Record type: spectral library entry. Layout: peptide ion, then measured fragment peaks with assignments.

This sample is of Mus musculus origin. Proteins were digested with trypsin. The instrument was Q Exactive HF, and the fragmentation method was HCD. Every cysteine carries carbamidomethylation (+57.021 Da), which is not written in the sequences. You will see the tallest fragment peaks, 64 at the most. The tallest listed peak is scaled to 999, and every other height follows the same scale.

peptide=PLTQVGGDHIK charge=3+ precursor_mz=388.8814
120.081	175	?
129.065	84	?
129.102	542	y1-H2O+
130.086	492	y1-NH3+
136.075	127	?
145.060	125	?
147.112	604	y1+
157.132	45	?
158.092	68	?
169.133	75	?
173.127	76	?
175.118	377	?
183.112	135	?
183.148	999	a2+
187.143	149	internal LT-CO
197.127	86	internal LT-H2O
199.178	42	?
200.101	72	?
201.122	82	?
206.630	112	?
211.143	655	b2+
215.138	115	internal LT
223.106	43	?
223.154	127	internal HI-CO
225.097	43	internal DH-CO
230.113	244	internal TQ
238.645	81	?
244.164	241	?
247.651	187	?
251.149	196	internal HI
253.092	124	internal DH
260.196	307	y2+
272.068	46	?
272.159	83	?
285.153	81	y5++
292.101	87	?
294.180	255	b3-H2O+
310.112	324	internal GDH
311.208	138	?
312.190	367	b3+
313.664	117	y6++
329.217	376	?
331.233	133	?
336.205	201	?
339.139	375	?
367.134	700	internal GGDH
377.194	70	?
397.254	250	y3+
412.255	79	a4+
422.238	221	b4-H2O+
440.247	495	b4+
444.315	78	?
452.223	363	?
466.198	70	?
480.217	348	?
531.346	185	?
569.301	200	y5+
577.232	43	?
608.312	105	y6-H2O+
626.322	933	y6+
632.390	104	?
689.414	81	?
725.389	216	y7+
836.420	42	y8-NH3+
Chance of being right: 99%

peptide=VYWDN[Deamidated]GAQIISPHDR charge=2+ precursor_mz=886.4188
120.080	140	?
129.102	525	?
130.065	118	?
130.085	170	?
136.075	999	immonium Y
147.112	501	?
159.091	951	immonium W
175.118	591	y1+
187.070	82	?
198.088	78	?
199.107	87	?
207.112	81	?
223.418	159	?
223.440	103	?
226.116	86	?
227.065	87	?
235.144	529	a2+
246.155	115	?
263.136	177	b2+
275.231	68	?
343.158	97	?
350.143	93	internal PHD
450.195	115	?
465.177	92	?
524.253	525	y4+
611.288	640	y5+
724.368	501	y6+
837.445	308	y7+
965.512	127	y8+
1036.543	137	y9+
1068.498	82	?
1093.561	359	y10+
1208.587	456	y11+
1323.614	415	y12+
1509.692	170	y13+
1669.877	94	?
Chance of being right: 99%